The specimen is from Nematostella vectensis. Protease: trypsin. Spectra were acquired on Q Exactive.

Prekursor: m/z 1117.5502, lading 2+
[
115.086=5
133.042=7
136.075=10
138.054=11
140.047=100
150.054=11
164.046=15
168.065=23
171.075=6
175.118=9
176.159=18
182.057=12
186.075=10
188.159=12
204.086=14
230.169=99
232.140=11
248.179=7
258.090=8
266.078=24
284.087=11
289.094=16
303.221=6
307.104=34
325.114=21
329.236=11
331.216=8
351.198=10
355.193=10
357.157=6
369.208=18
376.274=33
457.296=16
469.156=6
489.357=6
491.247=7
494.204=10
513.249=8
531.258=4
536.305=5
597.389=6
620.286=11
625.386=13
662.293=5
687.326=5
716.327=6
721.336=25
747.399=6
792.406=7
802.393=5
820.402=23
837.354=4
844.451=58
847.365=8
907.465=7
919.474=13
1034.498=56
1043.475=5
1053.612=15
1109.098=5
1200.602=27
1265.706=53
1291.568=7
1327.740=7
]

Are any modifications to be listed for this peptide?
Yes, modified as follows: a TMT 6/10/11-plex tag on the N-terminus, carbamidomethylation on C2, carbamidomethylation on C9, carbamidomethylation on C14 and a TMT 6/10/11-plex tag on K15.

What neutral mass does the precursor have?
2233.086 Da, from (m/z − 1.00728) × 2.

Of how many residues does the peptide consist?
It contains 15 residues.

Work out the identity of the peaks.
133.042: imm(C(cam))
230.169: whole tag
303.221: a1
331.216: b1
357.157: internal PC(+57.02)V
376.274: y1
491.247: b2
536.305: y2
620.286: b3
721.336: b4
747.399: y4
792.406: a5
802.393: b5-H2O
820.402: b5
844.451: y5
919.474: b6
1034.498: b7
1200.602: y8

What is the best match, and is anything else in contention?
(+229.16)-TC(+57.02)ETVVDPC(+57.02)VPNPC(+57.02)K(+229.16)
Confidence in the match: very strong, 99%

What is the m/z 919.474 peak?
Ion: b6. m/z: 919.474. Corresponds to the first 6 residues (TCETVV), charge 1+.

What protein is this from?
EGF-like domain-containing protein (NEMVEDRAFT_v1g86028, A7RLC6), residues 33 to 47.